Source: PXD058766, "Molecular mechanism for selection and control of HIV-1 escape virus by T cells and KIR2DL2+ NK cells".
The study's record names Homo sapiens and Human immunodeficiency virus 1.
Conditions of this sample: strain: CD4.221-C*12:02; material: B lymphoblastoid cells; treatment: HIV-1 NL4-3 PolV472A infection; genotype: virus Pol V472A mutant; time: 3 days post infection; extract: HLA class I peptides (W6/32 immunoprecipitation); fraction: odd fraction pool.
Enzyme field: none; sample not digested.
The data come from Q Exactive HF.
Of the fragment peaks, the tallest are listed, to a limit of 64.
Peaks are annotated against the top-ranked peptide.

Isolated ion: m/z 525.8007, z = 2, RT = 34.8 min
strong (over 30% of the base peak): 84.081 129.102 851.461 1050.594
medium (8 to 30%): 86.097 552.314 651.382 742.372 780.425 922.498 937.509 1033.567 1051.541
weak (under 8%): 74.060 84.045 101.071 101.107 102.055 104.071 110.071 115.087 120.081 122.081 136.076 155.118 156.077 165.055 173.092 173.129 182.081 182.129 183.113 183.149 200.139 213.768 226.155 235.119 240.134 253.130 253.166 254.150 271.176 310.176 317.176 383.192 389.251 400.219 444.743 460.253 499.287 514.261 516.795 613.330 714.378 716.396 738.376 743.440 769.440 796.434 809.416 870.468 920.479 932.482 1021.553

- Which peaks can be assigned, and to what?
  y3 +TRL (389.251), y4 +Y (552.314), y5 +V (651.382), y6 +E (780.425), y7 +A (851.461), y8 +A (922.498), b2 +KA (200.139), b3 +A (271.176), b4 +E (400.219), b5 +V (499.287), b8 2+ +YTR (460.253), b2-H2O (182.129), b2-NH3 (183.113), b3-H2O (253.166), b3-NH3 (254.150), b4-NH3 (383.192), a1 (101.107), parent-H2O 2+ (516.795), parent (1050.594), imm. T (74.060), imm. E-H2O (84.045), imm. K-NH3 (84.081), imm. L/I (86.097), imm. E (102.055), imm. Y (136.076)

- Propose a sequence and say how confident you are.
  KAAEVYTRL, 99%

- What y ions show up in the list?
  y3, y4, y5, y6, y7 and y8.

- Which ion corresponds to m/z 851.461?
  m/z 851.461 is assigned as y7, that is, the last 7 residues (AEVYTRL), charge 1+.

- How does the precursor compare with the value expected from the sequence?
  The calculated m/z equals 525.8007; accordingly, the error equals -0.1 ppm.

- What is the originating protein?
  Hepatoma-derived growth factor-related protein 2 (HDGFL2, Q7Z4V5, Homo sapiens), residues 538 to 546.